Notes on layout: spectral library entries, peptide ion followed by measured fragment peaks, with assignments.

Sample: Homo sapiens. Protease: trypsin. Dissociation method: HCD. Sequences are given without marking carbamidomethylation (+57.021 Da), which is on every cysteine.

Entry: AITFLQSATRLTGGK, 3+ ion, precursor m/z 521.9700
116.054(154); 120.066(33); 120.081(92) imm F; 129.103(136) y1-18; 130.087(43) y1-17; 131.118(35); 136.076(224); 147.113(104) y1
149.046(101); 157.134(999) a2; 167.056(310); 168.057(32); 169.053(76); 185.129(309) b2; 187.109(185) y2-17; 204.135(34) y2
215.105(25); 221.129(368); 223.065(100); 233.166(25); 239.096(79); 241.093(41); 242.151(75); 249.125(285)
255.020(24); 261.158(89) y3; 268.167(34) b3-18; 281.052(33); 283.051(37); 286.177(82) b3; 294.183(24); 299.063(717)
301.061(943); 344.978(72); 346.975(219); 359.030(78); 360.029(38); 361.028(165); 362.027(29); 362.207(118) y4
377.972(295); 415.038(42); 416.040(78); 417.037(336); 445.760(79) y9(2+); 461.976(425); 476.573(34); 492.285(33)
497.906(36); 499.918(152); 500.253(229); 500.782(37) y10-18(2+); 501.277(199) y10-17(2+); 509.789(180) y10(2+); 512.761(80); 516.302(35)
543.750(35); 549.311(37); 566.330(416) y11(2+); 575.751(37); 593.266(40); 600.294(25); 625.267(93); 635.312(31)
635.806(74); 639.869(218) y12(2+); 640.366(219) y12(2+) 13C; 647.320(283); 648.807(169); 657.311(205); 662.327(35); 672.875(26)
680.311(31); 680.805(38); 681.383(88) y13-18(2+); 685.327(42); 689.314(121); 689.811(179); 690.391(640) y13(2+); 694.826(27)
695.380(29); 695.885(83); 713.853(70); 714.365(40); 715.334(81); 732.441(40) y7; 746.357(30); 760.404(222)
803.479(111) y8; 828.412(139); 872.479(27); 890.507(402) y9; 923.470(43); 924.477(44); 1000.546(25); 1001.551(43) y10-17
1018.569(245) y10; 1131.653(95) y11; 1233.676(35); 1532.075(24)
Confidence: high

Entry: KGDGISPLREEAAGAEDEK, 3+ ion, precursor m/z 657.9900
101.071(72) internal-AG-28; 101.107(75) a1; 102.055(165) imm E; 110.071(134); 120.081(250); 129.066(71) internal-AG; 129.102(999) y1-18; 130.086(283) y1-17
131.081(59); 136.076(243); 137.116(173); 147.113(456) y1; 155.127(168); 169.097(87) b2-17; 173.091(63) internal-EA-28; 173.128(300) internal-IS-28
175.119(115); 185.127(158); 186.123(68) b2; 197.128(58); 197.406(88); 197.420(124); 197.427(73); 199.070(67)
199.107(64); 199.180(65); 201.087(107) internal-EA; 201.123(209) internal-IS; 207.112(95); 212.148(125); 216.098(186); 227.175(97)
228.133(58); 240.134(139); 244.165(146); 245.076(76) internal-ED; 245.128(59); 247.107(90); 258.144(614) y2-18; 264.156(154)
276.155(500) y2; 282.180(115); 283.185(146); 284.123(66) b3-17; 297.155(59); 301.150(145) b3; 330.141(108); 355.160(57)
375.247(103); 391.182(146) y3; 430.254(132); 431.258(192); 443.258(89) a5; 448.181(65); 471.255(112) b5; 486.817(57)
541.202(73); 559.212(84); 591.806(69) b11(2+); 605.382(73); 613.327(59); 630.286(117); 636.811(75); 639.320(179)
648.280(101) y6; 651.988(89) prec-18(3+); 652.316(312) prec-17(3+); 662.842(63) b13(2+); 690.863(56); 691.358(187) b14(2+); 707.844(113) y13(2+); 712.874(70)
719.319(91) y7; 726.874(142) b15(2+); 751.360(292) y14(2+); 753.347(81); 760.331(168); 790.355(64) y8; 791.396(117) b16(2+); 794.305(56)
795.307(63); 808.399(76); 836.411(368) y16(2+); 839.901(65) b17-18(2+); 840.398(81) b17-17(2+); 848.909(447) b17(2+); 873.416(277); 876.497(58)
893.926(151) y17(2+); 913.432(113) b18(2+); 922.435(641) y18(2+); 986.492(62); 1080.433(62); 1100.546(109); 1139.529(124); 1196.582(72)
1226.560(137); 1324.649(62); 1396.669(94) y13-18; 1568.714(149)
Confidence: high

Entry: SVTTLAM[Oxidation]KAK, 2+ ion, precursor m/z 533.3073
110.072(30); 114.092(26); 129.103(44) y1-18; 130.087(37) y1-17; 131.187(14); 145.961(16); 147.114(94) y1; 147.514(16)
159.102(44); 159.114(999) a2; 166.947(19); 167.057(130); 173.130(29); 175.109(31) internal-TT-28; 177.689(18); 185.094(50) internal-TT-18
187.109(457) b2; 199.058(27); 203.104(95) internal-TT; 218.151(25) y2; 221.086(49); 225.044(249); 239.097(537); 288.158(94) b3
295.107(33); 299.064(175); 308.976(26); 339.206(27) y6(2+); 346.248(24) y3; 371.195(108) b4-18; 389.730(35) y7(2+); 408.258(46) y8-64(2+)
409.236(32); 409.820(45); 429.285(40) y4-64; 440.255(440) y8(2+); 492.305(34); 493.285(55) y4; 500.324(106) y5-64; 501.307(130) prec-64(2+)
515.294(30); 515.797(31); 524.300(52) prec-18(2+); 564.323(297) y5; 613.408(56) y6-64; 636.328(27); 669.389(26); 677.403(267) y6
714.455(46) y7-64; 733.401(29); 778.454(245) y7; 815.506(298) y8-64; 879.505(621) y8; 951.599(28); 989.536(26); 1045.056(32)
Confidence: high

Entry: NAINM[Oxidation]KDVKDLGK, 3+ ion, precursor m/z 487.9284
110.072(36); 113.071(43); 115.050(33); 129.102(233) y1-18; 130.086(73) y1-17; 131.081(90); 136.076(85); 141.066(90)
147.113(132) y1; 157.133(50); 158.092(334) a2; 159.076(206); 166.061(77); 186.087(229) b2; 186.123(42) y2-18; 198.087(20)
201.123(35); 204.134(210) y2; 216.098(268); 223.155(41); 228.133(21); 234.123(52); 251.150(151); 259.140(71)
269.124(44); 284.161(91); 287.135(122); 292.128(45); 299.171(92) b3; 301.151(33); 315.202(89); 317.218(233) y3
318.177(83); 330.208(233) y6(2+); 364.234(102); 394.244(52); 405.175(34); 412.255(999); 419.273(32); 422.201(46)
422.683(47); 428.224(31); 429.208(97); 431.198(53); 432.186(68); 432.244(138) y4; 446.235(132); 449.913(57) y12(3+)
450.193(89); 450.239(23); 450.255(26); 453.241(48); 459.774(54); 469.313(21); 470.268(62); 476.256(25)
476.580(55); 478.759(51); 479.222(61); 482.252(106) prec-17(3+); 493.288(42); 501.248(34); 508.299(54); 518.264(36)
525.347(153); 526.344(40); 529.243(46); 541.797(37); 545.266(30); 550.311(93) y10-64(2+); 560.341(109) y5; 563.286(20)
565.282(36); 573.292(35); 573.793(91) y10-17(2+); 582.307(352) y10(2+); 587.800(37); 606.851(183) y11-64(2+); 630.353(69); 638.849(338) y11(2+)
642.370(77) y12-64(2+); 643.841(58); 647.364(84); 657.307(41); 657.823(36); 658.334(20) b12(2+); 659.411(36) y6; 666.338(69)
666.822(50); 674.365(155) y12(2+); 679.358(126); 688.404(211); 724.331(46); 759.439(74); 774.435(81) y7; 786.348(37) b7-17
803.373(59) b7; 816.460(198); 873.478(99); 960.477(39)
Confidence: high